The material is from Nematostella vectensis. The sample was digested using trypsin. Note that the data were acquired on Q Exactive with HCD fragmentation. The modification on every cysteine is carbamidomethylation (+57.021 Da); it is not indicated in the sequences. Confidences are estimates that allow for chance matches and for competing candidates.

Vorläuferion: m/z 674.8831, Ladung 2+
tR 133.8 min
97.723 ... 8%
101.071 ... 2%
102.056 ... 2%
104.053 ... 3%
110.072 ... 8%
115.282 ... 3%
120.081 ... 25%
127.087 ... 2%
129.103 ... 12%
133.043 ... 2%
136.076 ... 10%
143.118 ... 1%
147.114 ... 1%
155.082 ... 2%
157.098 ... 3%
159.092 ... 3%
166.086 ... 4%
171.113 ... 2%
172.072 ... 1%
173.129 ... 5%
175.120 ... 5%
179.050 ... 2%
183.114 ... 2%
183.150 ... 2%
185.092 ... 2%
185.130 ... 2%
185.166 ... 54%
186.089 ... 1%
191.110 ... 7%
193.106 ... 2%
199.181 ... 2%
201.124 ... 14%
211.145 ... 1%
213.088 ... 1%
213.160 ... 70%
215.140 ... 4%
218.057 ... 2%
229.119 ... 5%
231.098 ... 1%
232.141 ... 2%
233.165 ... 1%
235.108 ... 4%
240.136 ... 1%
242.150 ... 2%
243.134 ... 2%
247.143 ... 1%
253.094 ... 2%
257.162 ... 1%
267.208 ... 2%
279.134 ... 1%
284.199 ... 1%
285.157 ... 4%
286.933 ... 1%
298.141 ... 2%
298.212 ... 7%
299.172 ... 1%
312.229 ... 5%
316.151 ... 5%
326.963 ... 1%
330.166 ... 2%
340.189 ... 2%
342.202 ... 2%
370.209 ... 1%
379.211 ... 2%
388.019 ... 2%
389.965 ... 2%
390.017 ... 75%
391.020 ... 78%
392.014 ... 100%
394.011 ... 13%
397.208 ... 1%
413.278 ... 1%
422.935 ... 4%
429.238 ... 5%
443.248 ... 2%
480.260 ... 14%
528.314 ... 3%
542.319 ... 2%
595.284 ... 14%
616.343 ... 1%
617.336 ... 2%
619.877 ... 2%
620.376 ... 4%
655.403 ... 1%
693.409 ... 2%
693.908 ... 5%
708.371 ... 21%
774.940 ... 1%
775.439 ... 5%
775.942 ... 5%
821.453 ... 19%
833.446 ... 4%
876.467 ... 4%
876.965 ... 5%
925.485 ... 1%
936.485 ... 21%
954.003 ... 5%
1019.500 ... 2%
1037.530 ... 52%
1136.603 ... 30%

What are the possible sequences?
1. VLVTDILDTFGR | 99%

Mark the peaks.
120.081 imm F
173.129 internal-VT-CO
175.120 y1
183.114 internal-VT-H2O
185.166 a2
201.124 internal-VT
213.160 b2
229.119 internal-DI
232.141 y2
298.141 internal-VTD-H2O
312.229 b3
316.151 internal-VTD
330.166 internal-TDI
342.202 internal-DIL
379.211 y3
413.278 b4
429.238 internal-LVTD
480.260 y4
595.284 y5
616.343 y11-H2O^2
708.371 y6
821.453 y7
936.485 y8
1037.530 y9
1136.603 y10

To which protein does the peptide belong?
VPS35 endosomal protein-sorting factor-like (NEMVEDRAFT_v1g167661, A7S8D2), residues 126 to 137.

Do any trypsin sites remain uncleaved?
No site was missed.

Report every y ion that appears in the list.
y1, y2, y3, y4, y5, y6, y7, y8, y9 and y10.

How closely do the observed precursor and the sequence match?
Error +8.8 ppm vs. calculated m/z 674.8772.